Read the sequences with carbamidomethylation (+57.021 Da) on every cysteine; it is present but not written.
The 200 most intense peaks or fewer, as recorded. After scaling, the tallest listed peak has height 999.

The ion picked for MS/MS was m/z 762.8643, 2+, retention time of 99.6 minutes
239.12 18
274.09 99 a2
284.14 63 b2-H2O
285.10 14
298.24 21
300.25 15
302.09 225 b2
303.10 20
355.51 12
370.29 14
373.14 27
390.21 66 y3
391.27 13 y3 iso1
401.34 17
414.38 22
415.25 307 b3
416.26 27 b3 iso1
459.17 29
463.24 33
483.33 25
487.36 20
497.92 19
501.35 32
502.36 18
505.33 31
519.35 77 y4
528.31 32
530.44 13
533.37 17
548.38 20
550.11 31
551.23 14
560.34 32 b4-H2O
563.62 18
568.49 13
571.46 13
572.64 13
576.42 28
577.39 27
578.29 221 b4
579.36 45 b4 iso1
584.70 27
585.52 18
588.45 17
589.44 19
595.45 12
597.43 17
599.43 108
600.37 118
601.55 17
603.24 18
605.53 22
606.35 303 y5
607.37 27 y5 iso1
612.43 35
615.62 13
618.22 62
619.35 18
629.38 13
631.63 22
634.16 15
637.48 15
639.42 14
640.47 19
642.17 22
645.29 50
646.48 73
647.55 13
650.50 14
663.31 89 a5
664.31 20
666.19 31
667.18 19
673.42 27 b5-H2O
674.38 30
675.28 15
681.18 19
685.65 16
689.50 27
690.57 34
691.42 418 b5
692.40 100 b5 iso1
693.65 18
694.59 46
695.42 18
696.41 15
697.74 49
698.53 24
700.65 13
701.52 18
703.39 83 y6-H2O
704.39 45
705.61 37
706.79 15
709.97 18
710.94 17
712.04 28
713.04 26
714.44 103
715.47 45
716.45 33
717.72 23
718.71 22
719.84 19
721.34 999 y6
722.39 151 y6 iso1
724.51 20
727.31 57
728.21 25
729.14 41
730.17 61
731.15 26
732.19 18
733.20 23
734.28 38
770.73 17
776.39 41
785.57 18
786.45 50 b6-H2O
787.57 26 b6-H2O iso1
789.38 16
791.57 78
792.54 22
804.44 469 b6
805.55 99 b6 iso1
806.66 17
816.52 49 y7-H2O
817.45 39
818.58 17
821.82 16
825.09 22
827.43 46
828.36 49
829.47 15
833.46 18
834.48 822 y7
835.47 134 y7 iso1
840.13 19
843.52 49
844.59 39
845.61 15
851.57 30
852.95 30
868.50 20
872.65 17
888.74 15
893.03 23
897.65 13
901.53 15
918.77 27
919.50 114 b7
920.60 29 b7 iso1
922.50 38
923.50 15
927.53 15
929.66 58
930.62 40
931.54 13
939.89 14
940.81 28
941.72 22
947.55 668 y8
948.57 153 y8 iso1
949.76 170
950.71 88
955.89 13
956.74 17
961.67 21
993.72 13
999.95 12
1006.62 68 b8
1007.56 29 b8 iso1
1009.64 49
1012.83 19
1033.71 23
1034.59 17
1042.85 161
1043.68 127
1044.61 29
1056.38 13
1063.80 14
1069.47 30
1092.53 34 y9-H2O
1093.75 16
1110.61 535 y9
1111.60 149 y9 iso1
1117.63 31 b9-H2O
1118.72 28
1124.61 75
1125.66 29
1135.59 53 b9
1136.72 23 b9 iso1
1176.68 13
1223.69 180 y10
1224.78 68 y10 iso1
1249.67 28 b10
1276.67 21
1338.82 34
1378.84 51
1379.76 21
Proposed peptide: DWLYLLDSENEK [high, 99%]
Mods: none
Formula: C69H101N15O24
Calculated mass: 1523.7144 Da
Precursor mass error: -0.2 ppm
Bond coverage: 9 of 11
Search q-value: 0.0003
Protein: Uncharacterized protein (mhp539, Q600B7)
Position in protein: 137-148
Organism: Mesomycoplasma hyopneumoniae
Observed mass: 1523.714 Da

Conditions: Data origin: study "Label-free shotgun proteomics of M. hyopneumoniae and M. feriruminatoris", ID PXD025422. Organisms in this study: Mesomycoplasma hyopneumoniae 232 and Mycoplasma feriruminatoris. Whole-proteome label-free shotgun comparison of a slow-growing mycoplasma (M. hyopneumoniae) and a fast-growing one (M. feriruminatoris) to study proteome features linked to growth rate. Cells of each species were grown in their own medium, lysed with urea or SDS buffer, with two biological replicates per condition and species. Experimental condition: strain: 232; material: cells; medium: Hayflick medium without glucose with 0.5% sodium pyruvate; time: 48 h growth. Enzyme used for proteolysis: trypsin. The instrument was LTQ Orbitrap Velos, and the fragmentation method was CID. Fragment masses are of low resolution, good to about 0.5 m/z.